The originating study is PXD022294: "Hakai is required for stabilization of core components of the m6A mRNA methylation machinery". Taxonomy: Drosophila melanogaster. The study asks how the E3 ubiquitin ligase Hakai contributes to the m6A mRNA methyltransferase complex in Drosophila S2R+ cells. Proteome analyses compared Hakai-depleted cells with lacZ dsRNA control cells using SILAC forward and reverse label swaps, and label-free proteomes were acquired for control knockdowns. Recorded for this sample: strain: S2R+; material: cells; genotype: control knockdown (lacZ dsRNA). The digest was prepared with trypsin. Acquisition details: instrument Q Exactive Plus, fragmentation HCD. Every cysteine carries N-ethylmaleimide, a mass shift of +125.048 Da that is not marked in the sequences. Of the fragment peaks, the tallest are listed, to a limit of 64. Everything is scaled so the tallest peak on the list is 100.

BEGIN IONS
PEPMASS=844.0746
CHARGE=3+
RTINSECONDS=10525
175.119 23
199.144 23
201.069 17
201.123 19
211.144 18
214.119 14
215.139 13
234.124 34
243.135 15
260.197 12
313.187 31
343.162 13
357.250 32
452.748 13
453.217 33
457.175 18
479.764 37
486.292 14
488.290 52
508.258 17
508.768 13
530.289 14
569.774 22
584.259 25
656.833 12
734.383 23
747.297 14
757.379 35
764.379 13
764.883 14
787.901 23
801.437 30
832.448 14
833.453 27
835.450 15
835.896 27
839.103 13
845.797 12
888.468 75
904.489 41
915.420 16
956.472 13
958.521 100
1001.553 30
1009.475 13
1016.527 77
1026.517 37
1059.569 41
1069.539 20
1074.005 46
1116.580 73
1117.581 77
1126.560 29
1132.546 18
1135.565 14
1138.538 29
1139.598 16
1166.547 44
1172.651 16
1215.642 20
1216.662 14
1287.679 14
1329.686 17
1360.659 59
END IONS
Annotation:
1074.005 y18++
1166.547 y20++
313.187 b3
1138.538 y9
199.144 b2
569.774 y9++
First choice: VVNAPIFHVNADDPEAVMHVCK 0.60; or anything else 0.40
Probably mixed in: VDQM[Oxidation]EQKPLLNVDISSLDEPIK/3 at m/z 843.10, with y2 260.197, b3 343.162, y3 357.250, y4 486.292, b6 747.297, y7 801.437, y8 888.468, y9 1001.553, y10 1116.580, y11 1215.642, y12 1329.686